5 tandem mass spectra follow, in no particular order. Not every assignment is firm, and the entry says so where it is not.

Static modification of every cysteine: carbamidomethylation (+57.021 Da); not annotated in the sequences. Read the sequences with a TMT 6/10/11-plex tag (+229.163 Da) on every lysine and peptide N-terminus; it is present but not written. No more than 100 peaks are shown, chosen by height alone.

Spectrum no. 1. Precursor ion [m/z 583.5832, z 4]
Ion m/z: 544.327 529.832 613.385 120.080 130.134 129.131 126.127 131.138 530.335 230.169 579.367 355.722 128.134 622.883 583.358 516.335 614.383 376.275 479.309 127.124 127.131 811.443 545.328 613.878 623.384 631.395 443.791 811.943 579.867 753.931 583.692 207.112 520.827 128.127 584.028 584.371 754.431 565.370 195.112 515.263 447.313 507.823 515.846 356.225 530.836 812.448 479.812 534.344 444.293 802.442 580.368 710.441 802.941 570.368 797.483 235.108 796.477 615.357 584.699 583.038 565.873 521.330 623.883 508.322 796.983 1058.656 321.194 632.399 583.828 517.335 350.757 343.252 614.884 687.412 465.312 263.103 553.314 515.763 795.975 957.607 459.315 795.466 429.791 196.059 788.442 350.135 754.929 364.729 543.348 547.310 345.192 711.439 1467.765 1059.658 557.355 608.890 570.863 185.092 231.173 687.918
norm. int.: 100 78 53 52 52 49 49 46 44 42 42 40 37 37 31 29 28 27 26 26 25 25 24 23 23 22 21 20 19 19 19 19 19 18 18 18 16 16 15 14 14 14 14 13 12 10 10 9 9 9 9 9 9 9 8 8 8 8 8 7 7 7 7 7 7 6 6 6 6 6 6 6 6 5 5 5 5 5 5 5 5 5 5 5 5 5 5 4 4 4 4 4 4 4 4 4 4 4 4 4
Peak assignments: none
First choice: unassigned

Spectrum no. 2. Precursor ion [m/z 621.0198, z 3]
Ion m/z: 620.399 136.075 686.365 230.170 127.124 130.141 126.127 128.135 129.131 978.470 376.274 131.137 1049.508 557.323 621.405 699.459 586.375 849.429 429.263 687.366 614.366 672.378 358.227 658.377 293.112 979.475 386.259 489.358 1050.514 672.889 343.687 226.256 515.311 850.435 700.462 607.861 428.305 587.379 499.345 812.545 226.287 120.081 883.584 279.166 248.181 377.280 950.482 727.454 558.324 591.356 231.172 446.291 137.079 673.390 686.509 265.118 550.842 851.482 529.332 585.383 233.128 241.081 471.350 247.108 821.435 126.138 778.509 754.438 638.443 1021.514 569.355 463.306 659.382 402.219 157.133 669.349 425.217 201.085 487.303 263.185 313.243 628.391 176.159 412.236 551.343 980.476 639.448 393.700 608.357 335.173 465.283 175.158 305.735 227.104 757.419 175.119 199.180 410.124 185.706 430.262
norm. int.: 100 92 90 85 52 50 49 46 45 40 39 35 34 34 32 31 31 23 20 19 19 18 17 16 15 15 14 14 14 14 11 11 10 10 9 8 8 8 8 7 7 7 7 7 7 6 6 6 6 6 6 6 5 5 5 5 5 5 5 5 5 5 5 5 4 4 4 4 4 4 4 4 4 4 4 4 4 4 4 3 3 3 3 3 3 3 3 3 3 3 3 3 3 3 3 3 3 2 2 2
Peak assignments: 376.274 y1 +K, 489.358 y2 +I, 586.375 y3 +N(-nh3), 699.459 y4 +L, 812.545 y5 +L, 883.584 y6 +A, 358.227 b1 +Q, 429.263 b2 +A, 557.323 b3 +Q, 686.365 b4 +E, 849.429 b5 +Y, 978.470 b6 +E, 1049.508 b7 +A, 471.350 y2-H2O, 412.236 b2-NH3, 529.332 a3, 821.435 a5, 1021.514 a7, 201.085 internal EA, 265.118 internal EY-CO, 293.112 internal EY, 136.075 imm(Y), 230.170 intact tag, 126.127 reporter ion, 127.124 reporter ion, 128.135 reporter ion, 129.131 reporter ion, 130.141 reporter ion, 131.137 reporter ion, 137.079 imm(Y) isotope, 231.172 intact tag isotope, 377.280 y1 isotope, 430.262 b2 isotope, 558.324 b3 isotope, 587.379 y3 isotope, 687.366 b4 isotope, 700.462 y4 isotope, 850.435 b5 isotope, 979.475 b6 isotope, 980.476 b6 2nd isotope, 1050.514 b7 isotope
First choice: QAQEYEALLN(-nh3)IK
Estimated confidence: 0.75
Also possible: none in contention

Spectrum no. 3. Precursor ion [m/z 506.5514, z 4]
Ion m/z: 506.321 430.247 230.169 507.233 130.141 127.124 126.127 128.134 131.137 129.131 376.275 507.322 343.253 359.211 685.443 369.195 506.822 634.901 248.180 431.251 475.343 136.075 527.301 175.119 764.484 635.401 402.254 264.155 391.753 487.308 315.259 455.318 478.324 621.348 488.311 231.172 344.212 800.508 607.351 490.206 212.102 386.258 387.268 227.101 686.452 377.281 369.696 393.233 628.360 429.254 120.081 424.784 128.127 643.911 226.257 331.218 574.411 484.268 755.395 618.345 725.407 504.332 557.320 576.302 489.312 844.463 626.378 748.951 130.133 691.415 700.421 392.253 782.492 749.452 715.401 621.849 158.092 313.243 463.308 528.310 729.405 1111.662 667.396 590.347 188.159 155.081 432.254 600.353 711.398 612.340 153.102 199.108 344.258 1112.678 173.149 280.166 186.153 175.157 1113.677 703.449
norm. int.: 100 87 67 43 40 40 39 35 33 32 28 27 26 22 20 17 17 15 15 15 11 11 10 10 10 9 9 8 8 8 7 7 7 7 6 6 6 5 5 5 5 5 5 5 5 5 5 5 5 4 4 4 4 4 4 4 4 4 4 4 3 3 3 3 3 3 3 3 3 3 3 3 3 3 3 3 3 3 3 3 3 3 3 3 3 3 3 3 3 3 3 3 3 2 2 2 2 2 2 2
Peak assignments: 376.275 y1 +K, 475.343 y2 +V, 574.411 y3 +V, 685.443 y4 +E(-h2o), 782.492 y5 +P, 391.753 y5++, 634.901 y7++ +EK, 700.421 y8++ +M, 748.951 y9++ +P, 359.211 b1 +E, 430.247 b2 +A, 527.301 b3 +P, 755.395 b5 +PM, 621.348 b7++ +EK, 764.484 y5-H2O, 626.378 y7-NH3++, 691.415 y8-H2O++, 612.340 b7-H2O++, 331.218 a1, 402.254 a2, 455.318 internal KP, 487.308 internal EK, 618.345 internal MEK, 715.401 internal PMEK, 230.169 intact tag, 126.127 reporter ion, 127.124 reporter ion, 128.127 reporter ion, 128.134 reporter ion, 129.131 reporter ion, 130.133 reporter ion, 130.141 reporter ion, 131.137 reporter ion, 231.172 intact tag isotope, 377.281 y1 isotope, 392.253 y5++ isotope, 431.251 b2 isotope, 432.254 b2 2nd isotope, 621.849 b7++ isotope, 635.401 y7++ isotope, 686.452 y4 isotope, 749.452 y9++ isotope
First choice: EAPPMEKPE(-h2o)VVK
Estimated confidence: 0.85
Also possible: none in contention

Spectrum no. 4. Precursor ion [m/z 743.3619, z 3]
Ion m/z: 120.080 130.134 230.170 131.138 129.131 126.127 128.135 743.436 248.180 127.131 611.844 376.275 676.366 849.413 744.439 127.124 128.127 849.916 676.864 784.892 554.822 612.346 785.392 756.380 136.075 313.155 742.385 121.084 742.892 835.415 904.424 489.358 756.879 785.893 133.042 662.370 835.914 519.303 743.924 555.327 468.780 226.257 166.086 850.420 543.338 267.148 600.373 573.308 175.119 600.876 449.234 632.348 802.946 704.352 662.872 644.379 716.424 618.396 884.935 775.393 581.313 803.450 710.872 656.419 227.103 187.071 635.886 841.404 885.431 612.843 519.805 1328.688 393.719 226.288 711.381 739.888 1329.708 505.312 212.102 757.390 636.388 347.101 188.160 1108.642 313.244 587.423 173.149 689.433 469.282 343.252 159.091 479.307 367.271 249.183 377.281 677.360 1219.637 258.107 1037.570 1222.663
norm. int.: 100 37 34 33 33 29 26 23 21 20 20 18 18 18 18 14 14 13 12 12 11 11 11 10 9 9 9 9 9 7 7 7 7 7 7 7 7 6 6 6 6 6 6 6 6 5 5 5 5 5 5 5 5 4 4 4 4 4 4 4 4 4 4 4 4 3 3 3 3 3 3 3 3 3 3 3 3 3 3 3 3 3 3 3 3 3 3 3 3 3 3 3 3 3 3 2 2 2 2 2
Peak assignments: 166.086 y1 +F, 313.155 y2 +F, 587.423 b1 +K, 468.780 b4++ +YGE, 519.303 b5++ +T, 1108.642 b6 +A, 554.822 b6++, 611.844 b7++ +N, 676.366 b8++ +E, 756.380 b9++ +C, 784.892 b10++ +G, 849.413 b11++ +E, 884.935 b12++ +A, 187.071 internal GE, 258.107 internal GEA, 347.101 internal ECG, 120.080 imm(F), 133.042 imm(C(cam)), 136.075 imm(Y), 230.170 intact tag, 126.127 reporter ion, 127.124 reporter ion, 127.131 reporter ion, 128.127 reporter ion, 128.135 reporter ion, 129.131 reporter ion, 130.134 reporter ion, 131.138 reporter ion, 121.084 imm(F) isotope, 469.282 b4++ isotope, 519.805 b5++ isotope, 555.327 b6++ isotope, 612.346 b7++ isotope, 612.843 b7++ 2nd isotope, 676.864 b8++ isotope, 677.360 b8++ 2nd isotope, 756.879 b9++ isotope, 785.392 b10++ isotope, 785.893 b10++ 2nd isotope, 849.916 b11++ isotope, 850.420 b11++ 2nd isotope, 885.431 b12++ isotope
First choice: KYGETANECGEAFFF
Estimated confidence: 0.99
Also possible: none in contention

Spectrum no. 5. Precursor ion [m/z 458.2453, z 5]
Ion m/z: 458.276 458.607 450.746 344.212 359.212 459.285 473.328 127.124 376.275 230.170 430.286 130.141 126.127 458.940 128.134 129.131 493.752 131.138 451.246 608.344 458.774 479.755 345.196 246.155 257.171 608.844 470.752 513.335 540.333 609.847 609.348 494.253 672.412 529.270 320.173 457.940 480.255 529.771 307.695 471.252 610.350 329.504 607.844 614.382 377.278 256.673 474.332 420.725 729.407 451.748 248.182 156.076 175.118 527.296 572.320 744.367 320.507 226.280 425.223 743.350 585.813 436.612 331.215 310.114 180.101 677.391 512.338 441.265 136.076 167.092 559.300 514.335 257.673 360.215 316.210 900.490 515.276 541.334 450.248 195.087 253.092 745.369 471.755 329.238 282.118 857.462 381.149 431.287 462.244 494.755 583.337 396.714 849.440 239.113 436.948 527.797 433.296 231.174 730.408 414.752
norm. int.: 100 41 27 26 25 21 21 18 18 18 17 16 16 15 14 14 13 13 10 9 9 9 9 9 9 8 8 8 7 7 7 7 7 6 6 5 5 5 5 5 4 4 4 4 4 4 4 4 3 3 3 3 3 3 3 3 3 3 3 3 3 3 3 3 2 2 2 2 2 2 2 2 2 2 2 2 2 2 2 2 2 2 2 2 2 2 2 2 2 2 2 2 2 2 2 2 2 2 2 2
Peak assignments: 376.275 y1 +K, 513.335 y2 +H, 257.171 y2++, 614.382 y3 +T, 307.695 y3++, 729.407 y4 +D, 857.462 y5 +Q, 559.300 y7++ +LM(ox), 344.212 b1 +N, 441.265 b2 +P, 540.333 b3 +V, 677.391 b4 +H, 396.714 b5++ +N(deam), 849.440 b6 +G, 425.223 b6++, 493.752 b7++ +H, 329.504 b7+++, 529.270 b8++ +A, 585.813 b9++ +L, 420.725 y5-NH3++, 527.296 y7-CH4SO++, 512.338 a3, 310.114 internal HN(deam)G, 381.149 internal N(deam)GHA, 230.170 intact tag, 126.127 reporter ion, 127.124 reporter ion, 128.134 reporter ion, 129.131 reporter ion, 130.141 reporter ion, 131.138 reporter ion, 231.174 intact tag isotope, 257.673 y2++ isotope, 377.278 y1 isotope, 494.253 b7++ isotope, 494.755 b7++ 2nd isotope, 514.335 y2 isotope, 527.797 y7-CH4SO++ isotope, 529.771 b8++ isotope, 541.334 b3 isotope, 730.408 y4 isotope
First choice: NPVHN(deam)GHALLM(ox)QDTHK
Estimated confidence: 0.99
Also possible: none in contention

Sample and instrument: This sample is of Homo sapiens origin. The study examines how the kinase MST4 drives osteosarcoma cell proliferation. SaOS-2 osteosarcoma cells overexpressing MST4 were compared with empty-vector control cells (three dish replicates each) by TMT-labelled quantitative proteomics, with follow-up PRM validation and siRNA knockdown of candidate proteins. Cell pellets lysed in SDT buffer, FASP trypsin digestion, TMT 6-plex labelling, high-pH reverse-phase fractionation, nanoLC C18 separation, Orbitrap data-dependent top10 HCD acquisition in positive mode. Sample conditions: strain: SaOS-2; material: osteosarcoma cells; tmt mix: MST4 overexpression and empty vector control, three replicates each. Digestion enzyme: trypsin. MS/MS on Orbitrap Fusion, fragmentation by HCD.